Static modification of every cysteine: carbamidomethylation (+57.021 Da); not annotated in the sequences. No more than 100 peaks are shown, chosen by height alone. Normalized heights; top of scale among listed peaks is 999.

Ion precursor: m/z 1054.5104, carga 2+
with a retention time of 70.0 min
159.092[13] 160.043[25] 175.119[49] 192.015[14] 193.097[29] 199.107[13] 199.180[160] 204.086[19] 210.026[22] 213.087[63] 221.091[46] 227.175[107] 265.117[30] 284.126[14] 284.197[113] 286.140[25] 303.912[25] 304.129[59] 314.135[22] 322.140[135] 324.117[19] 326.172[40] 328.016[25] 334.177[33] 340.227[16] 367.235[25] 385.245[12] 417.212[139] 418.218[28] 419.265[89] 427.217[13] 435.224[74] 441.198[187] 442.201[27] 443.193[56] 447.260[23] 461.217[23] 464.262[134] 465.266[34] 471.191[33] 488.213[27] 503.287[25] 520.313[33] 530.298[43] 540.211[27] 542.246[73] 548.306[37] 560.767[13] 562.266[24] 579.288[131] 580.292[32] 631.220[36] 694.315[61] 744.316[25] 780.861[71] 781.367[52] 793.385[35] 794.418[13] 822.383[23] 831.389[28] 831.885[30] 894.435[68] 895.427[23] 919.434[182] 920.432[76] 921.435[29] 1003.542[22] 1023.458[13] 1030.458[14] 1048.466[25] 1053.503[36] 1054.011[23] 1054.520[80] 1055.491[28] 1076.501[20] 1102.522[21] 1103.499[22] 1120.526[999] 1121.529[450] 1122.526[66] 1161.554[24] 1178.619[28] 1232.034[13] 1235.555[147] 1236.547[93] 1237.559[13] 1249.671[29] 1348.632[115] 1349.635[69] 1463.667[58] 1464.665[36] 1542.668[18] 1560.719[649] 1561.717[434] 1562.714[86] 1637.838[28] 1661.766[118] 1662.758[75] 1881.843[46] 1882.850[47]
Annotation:
y1 175.119
internal GY-28 193.097
internal TP 199.107
a2 199.180
internal PD 213.087
internal GY 221.091
b2 227.175
internal YT 265.117
b3 284.197
internal GYT-18 304.129
internal TPD 314.135
internal GYT 322.140
internal PDL 326.172
internal IGY 334.177
a4 419.265
internal TPDL 427.217
internal IGYT 435.224
internal PDLD 441.198
internal PDLD iso1 442.201
b4 447.260
y4 464.262
y4 iso1 465.266
a5 520.313
b5-18 530.298
internal PETVD 542.246
b5 548.306
y10^2 560.767
y5-17 562.266
y5 579.288
y5 iso1 580.292
y6 694.315
y14^2 780.861
y14^2 iso1 781.367
y7 793.385
y15-18^2 822.383
y15^2 831.389
y15^2 iso1 831.885
y8 894.435
y10-18 1102.522
y10-17 1103.499
y10 1120.526
y10 iso1 1121.529
y10 iso2 1122.526
y11 1235.555
y12 1348.632
y12 iso1 1349.635
y13 1463.667
y13 iso1 1464.665
y14 1560.719
y14 iso1 1561.717
y14 iso2 1562.714
y15 1661.766
y15 iso1 1662.758
y17 1881.843
y17 iso1 1882.850
Best match: IIGYTPDLDPETVDDAFAR - 0.99
PTMs: none; Precursor error: -2.2 ppm; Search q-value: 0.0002; Source protein: 72 kDa type IV collagenase (MMP2, P08253); Location: 128-146; Taxon: Homo sapiens; Order taken from the database: P10-E11, A16-A18

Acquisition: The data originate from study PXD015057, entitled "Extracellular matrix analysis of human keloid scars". Organism: Homo sapiens. Experimental condition: material: dermis (de-epithelialized skin); extract: 0.5 M sodium chloride (loosely bound ECM fraction). Proteins were subjected to digestion with trypsin. Measurements were performed with Q Exactive as the instrument.